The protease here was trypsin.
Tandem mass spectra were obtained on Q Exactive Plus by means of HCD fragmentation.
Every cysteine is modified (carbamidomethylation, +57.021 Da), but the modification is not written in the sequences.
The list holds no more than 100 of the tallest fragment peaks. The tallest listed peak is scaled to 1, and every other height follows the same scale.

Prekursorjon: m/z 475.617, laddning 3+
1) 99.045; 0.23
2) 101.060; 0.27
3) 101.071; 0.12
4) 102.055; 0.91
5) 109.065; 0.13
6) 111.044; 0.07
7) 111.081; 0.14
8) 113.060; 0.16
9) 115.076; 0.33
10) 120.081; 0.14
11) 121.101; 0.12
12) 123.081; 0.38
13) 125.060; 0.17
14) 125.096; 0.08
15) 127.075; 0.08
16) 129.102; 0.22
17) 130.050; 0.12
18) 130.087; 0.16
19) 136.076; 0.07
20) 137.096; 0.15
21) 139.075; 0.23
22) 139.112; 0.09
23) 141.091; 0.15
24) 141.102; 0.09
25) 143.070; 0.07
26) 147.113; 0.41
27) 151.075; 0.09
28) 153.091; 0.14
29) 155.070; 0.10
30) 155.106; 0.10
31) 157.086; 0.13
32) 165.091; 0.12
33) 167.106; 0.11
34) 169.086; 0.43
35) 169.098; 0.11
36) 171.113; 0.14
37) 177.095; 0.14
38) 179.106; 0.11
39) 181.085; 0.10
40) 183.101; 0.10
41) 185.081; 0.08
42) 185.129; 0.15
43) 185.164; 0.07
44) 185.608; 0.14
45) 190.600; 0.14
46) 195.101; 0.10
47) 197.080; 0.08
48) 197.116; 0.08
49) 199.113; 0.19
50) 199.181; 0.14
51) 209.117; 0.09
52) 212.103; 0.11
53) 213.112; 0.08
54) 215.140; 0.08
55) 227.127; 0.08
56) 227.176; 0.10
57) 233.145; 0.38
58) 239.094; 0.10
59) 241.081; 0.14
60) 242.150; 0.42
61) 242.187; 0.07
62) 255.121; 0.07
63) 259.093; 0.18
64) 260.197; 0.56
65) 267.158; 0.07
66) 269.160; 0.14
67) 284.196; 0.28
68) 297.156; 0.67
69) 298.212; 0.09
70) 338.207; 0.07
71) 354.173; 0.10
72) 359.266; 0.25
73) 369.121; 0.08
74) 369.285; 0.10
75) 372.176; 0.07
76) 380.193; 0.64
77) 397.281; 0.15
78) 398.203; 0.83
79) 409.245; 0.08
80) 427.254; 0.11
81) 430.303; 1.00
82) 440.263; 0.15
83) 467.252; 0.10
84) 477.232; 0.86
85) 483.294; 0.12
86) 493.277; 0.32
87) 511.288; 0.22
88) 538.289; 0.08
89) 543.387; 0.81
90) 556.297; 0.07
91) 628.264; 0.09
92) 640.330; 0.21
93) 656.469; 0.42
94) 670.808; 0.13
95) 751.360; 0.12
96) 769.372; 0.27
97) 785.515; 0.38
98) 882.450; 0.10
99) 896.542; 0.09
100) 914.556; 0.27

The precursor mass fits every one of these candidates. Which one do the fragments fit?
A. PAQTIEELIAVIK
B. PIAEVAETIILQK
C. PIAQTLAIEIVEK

The answer is A, PAQTIEELIAVIK. Match counts for b and y ions: 15 for A, 1 for B and 3 for C.

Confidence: secure
Peak labels:
mz,ion
101.07,imm. Q
102.06,imm. E
129.10,y1-H2O
130.09,y1-NH3
141.10,a2
147.11,y1
169.10,b2
242.19,y2-H2O
260.20,y2
269.16,a3
284.20,IAV internal
297.16,b3
298.21,LIA internal
359.27,y3
372.18,IEE internal
380.19,b4-H2O
397.28,LIAV internal
398.20,b4
427.25,ELIA internal
430.30,y4
483.29,a5
493.28,b5-H2O
511.29,b5
543.39,y5
640.33,b6
656.47,y6
751.36,b7-H2O
769.37,b7
785.52,y7
882.45,b8
896.54,y8-H2O
914.56,y8